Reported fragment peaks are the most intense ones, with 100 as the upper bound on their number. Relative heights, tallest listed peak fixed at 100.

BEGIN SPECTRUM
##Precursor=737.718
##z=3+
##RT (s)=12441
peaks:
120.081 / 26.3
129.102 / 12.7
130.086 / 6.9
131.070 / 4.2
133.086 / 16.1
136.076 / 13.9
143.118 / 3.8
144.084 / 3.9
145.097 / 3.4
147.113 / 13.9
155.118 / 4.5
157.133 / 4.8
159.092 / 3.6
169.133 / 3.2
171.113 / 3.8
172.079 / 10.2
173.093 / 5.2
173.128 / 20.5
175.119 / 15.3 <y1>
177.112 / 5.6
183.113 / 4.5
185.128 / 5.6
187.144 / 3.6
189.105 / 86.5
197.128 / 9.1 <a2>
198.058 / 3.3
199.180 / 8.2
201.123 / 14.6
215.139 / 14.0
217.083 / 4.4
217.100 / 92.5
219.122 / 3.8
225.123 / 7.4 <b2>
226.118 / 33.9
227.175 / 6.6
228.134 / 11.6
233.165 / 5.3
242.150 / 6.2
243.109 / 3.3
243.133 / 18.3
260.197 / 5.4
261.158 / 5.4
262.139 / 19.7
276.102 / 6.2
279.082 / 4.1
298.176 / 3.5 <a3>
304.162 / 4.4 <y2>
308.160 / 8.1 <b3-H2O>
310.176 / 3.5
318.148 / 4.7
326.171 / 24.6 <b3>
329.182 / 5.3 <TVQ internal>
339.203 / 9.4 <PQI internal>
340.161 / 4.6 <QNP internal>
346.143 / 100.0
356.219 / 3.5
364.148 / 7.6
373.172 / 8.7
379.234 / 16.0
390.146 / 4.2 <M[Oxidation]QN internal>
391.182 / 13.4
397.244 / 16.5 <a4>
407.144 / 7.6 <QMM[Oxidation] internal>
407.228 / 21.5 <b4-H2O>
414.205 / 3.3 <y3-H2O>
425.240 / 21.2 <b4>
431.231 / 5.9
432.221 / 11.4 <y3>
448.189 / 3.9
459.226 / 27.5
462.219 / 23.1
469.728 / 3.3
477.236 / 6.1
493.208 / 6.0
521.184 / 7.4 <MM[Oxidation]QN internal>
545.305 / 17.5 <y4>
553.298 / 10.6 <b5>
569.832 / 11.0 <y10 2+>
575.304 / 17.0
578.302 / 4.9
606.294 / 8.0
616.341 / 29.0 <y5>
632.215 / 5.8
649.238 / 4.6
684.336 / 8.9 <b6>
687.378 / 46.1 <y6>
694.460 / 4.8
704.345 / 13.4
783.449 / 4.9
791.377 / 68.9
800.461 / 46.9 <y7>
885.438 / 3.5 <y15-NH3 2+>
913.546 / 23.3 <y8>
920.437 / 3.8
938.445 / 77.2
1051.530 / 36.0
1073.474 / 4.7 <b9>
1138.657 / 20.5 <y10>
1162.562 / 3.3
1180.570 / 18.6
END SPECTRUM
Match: [Gln->pyro-Glu]-QLTVQMM[Oxidation]QNPQILAALQER 95%
Elemental formula: C94H159N27O30S2 | Bond coverage: 14 of 18 | Protein: Nucleosome assembly protein 1-like 1 (NAP1L1, P55209) | Stretches of unproven order: Q1-L2, M7-N9, P10-Q11

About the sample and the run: Sample source (organism): Homo sapiens. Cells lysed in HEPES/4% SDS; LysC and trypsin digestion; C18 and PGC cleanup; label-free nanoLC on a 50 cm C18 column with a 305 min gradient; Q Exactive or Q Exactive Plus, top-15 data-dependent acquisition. Enzymatic digestion was performed using trypsin. Fragmentation was done with HCD.